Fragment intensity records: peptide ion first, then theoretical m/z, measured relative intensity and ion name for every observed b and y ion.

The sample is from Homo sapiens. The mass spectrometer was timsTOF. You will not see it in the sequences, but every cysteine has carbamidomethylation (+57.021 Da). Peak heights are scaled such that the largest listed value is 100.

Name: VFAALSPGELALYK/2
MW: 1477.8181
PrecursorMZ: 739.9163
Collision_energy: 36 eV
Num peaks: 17
247.144 20 b2
310.176 72 y2
318.181 34 b3
389.218 35 b4
423.260 27 y3
494.297 13 y4
502.302 40 b5
589.334 57 b6
607.381 22 y5
686.387 37 b7
793.445 25 y7
890.498 100 y8
977.530 87 y9
1056.572 27 b11
1090.614 17 y10
1161.651 23 y11
1232.688 14 y12

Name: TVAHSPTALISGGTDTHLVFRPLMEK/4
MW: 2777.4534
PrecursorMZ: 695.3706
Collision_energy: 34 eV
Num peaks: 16
276.155 22 y2
409.219 34 b4
520.280 18 y4
617.333 23 y5
635.360 37 y10(2+)
694.352 25 b7
743.398 40 y12(2+)
765.389 32 b8
793.922 53 y13(2+)
822.432 29 y14(2+)
850.943 49 y15(2+)
878.473 100 b9
894.459 25 y16(2+)
920.502 25 y7
951.001 30 y17(2+)
1019.571 15 y8

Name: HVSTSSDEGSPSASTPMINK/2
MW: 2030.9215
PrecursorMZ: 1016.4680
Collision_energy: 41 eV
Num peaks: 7
237.135 36 b2
425.214 80 b4
602.333 35 y5
703.381 34 y6
790.413 100 y7
843.348 30 b8
1430.603 20 b15

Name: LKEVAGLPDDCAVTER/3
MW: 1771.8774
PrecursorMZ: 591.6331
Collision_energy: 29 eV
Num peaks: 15
405.209 25 y3
504.278 15 y4
531.730 100 y9(2+)
541.334 15 b5
575.315 51 y5
598.356 20 b6
635.311 46 b12(2+)
652.301 47 y12(2+)
711.440 31 b7
735.369 18 b14(2+)
830.404 47 y15(2+)
850.372 16 y7
965.399 34 y8
1038.547 11 b10
1062.452 25 y9

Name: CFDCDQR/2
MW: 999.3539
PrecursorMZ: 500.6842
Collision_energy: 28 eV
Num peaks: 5
303.178 100 y2
418.204 23 y3
578.235 21 y4
693.262 79 y5
840.331 61 y6

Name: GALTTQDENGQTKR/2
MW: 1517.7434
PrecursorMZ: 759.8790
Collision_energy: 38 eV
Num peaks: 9
303.214 100 y2
343.198 44 b4
404.262 34 y3
572.304 24 b6
703.385 39 y6
832.427 14 y7
930.416 21 b9
947.454 26 y8
1176.560 37 y10